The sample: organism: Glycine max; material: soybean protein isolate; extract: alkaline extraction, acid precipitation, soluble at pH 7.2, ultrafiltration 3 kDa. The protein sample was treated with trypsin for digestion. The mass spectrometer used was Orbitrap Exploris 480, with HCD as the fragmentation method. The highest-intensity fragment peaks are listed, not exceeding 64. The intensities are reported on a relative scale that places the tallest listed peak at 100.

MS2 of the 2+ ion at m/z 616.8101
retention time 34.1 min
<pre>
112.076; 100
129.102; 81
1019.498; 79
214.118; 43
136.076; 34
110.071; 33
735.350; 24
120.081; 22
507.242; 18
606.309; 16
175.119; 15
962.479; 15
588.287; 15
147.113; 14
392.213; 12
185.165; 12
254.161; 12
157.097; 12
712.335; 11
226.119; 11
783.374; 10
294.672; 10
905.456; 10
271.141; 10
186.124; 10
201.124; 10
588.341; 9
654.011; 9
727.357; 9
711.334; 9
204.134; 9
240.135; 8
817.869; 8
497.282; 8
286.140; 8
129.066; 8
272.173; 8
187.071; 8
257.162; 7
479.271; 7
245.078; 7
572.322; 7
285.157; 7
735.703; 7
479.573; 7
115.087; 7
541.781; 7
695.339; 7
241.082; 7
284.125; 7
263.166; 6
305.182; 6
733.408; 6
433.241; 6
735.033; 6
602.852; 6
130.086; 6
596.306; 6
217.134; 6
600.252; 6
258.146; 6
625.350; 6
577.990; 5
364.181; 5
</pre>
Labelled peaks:
147.11 → y1 +K
204.13 → y2 +G
305.18 → y3 +T
392.21 → y4 +S
507.24 → y5 +D
606.31 → y6 +V
735.35 → y7 +E
905.46 → y9 +GI
962.48 → y10 +G
1019.50 → y11 +G
214.12 → b2 +GK[Formyl]
271.14 → b3 +G
129.10 → y1-H2O
130.09 → y1-NH3
186.12 → a2
285.16 → GGGI internal
Putative IDs:
#1 GK[Formyl]GGGIEVDSTGK (85%)
#2 other (15%)
Theoretical neutral mass: 1231.6044 Da
Share of listed intensity explained: 40%
Bond coverage: 10 of 12
Taxon: Glycine max
Precursor neutral mass: 1231.606 Da
Order not shown by the fragments: G1-K2, G5-I6